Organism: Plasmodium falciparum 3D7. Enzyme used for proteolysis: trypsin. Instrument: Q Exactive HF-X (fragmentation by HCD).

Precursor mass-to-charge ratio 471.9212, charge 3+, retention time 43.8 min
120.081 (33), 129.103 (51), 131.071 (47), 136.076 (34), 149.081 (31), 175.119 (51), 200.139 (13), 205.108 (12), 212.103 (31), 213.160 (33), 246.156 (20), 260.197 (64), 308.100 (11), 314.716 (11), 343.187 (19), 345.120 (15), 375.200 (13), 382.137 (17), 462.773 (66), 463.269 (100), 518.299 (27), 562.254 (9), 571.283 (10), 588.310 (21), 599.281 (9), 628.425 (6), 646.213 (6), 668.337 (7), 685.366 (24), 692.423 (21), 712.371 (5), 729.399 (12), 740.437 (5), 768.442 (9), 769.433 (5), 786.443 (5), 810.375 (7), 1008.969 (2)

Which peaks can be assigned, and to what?
120.081 Imm-F, 175.119 y1, 246.156 y2, 343.187 y6^2, 375.200 y3, 518.299 b4, 571.283 y5-17, 588.310 y5, 668.337 y6-17, 685.366 y6, 712.371 b6-17, 729.399 b6

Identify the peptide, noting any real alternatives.
KIEFPNPNVEAR (0.99)

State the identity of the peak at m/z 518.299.
The peak at m/z 518.299 is b4: the first 4 residues (KIEF), charge 1+.

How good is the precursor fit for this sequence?
With a calculated m/z of 471.9210, the error comes to +0.4 ppm.

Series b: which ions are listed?
b4 and b6.

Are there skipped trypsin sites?
It contains 1, located after K1.